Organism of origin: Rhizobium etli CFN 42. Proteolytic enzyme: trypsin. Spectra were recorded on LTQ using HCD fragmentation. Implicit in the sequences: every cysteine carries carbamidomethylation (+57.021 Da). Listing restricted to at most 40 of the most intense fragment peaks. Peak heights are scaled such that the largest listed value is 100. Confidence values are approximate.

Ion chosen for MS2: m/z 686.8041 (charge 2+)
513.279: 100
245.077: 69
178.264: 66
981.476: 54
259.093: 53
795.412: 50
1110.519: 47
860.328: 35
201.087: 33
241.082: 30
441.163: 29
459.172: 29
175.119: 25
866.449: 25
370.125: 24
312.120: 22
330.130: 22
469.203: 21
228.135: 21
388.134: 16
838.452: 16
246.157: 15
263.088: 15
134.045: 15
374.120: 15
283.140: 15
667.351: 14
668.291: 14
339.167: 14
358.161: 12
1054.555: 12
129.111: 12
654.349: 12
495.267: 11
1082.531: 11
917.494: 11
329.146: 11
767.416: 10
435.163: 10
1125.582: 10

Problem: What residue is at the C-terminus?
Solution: That is aspartate (D).

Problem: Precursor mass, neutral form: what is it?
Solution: From (m/z − 1.00728) × 2 we get 1371.594 Da.

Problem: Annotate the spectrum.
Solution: y1 (134.045), internal-LN (228.135), internal-EE-H2O (241.082), y2-H2O (245.077), internal-EE (259.093), y2 (263.088), internal-PGQ (283.140), y3-H2O (374.120), internal-PGQAD (469.203), b4-H2O (495.267), b4 (513.279), b6 (667.351), a7 (767.416), b7 (795.412), a8 (838.452), y8 (860.328), b8 (866.449), b9 (981.476), a10 (1082.531), b10 (1110.519)

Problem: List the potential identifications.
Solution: ERLNPGQADEED (firm, 99%)

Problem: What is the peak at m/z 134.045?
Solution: m/z 134.045 is labelled y1, which refers to the last residue (D), charge 1+.

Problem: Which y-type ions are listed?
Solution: y1, y2 and y8.

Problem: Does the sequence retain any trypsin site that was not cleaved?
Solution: Yes, 1; the enzyme did not cut after R2.